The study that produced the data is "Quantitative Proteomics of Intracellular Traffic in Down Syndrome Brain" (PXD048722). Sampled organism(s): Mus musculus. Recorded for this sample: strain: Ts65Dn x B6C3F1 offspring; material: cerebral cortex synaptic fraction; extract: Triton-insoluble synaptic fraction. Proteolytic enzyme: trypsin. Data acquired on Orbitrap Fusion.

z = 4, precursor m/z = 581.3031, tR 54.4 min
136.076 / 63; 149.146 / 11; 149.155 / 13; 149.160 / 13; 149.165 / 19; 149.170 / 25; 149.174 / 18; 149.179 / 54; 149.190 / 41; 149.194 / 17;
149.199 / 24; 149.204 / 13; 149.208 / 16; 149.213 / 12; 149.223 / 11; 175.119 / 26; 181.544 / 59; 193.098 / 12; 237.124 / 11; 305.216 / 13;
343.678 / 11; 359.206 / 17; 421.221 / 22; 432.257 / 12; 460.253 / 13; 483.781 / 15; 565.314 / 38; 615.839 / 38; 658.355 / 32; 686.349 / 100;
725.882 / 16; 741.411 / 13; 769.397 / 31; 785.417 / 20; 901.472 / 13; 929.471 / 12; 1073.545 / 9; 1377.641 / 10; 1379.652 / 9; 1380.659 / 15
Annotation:
686.349  b6
136.076  imm Y
615.839  y7++
565.314  y6++
658.355  a6
769.397  y10++
175.119  y1
785.417  b7
359.206  b3
725.882  y9++
483.781  y5++
460.253  b4
901.472  a9
305.216  whole tag
432.257  a4
929.471  b9
343.678  b6++
Possible sequences:
- TTRTPEVSGYTYEK(+304.21)TER	0.99
Modified residues: a TMTpro tag on K14
Molecular formula: C94[13C]7H161N25[15N]2O35
Intensity explained: 51%
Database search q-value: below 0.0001
Source protein: Microtubule-associated protein 1B (Map1b, P14873)
Position in protein: 1959-1975
Measured neutral mass: 2321.183 Da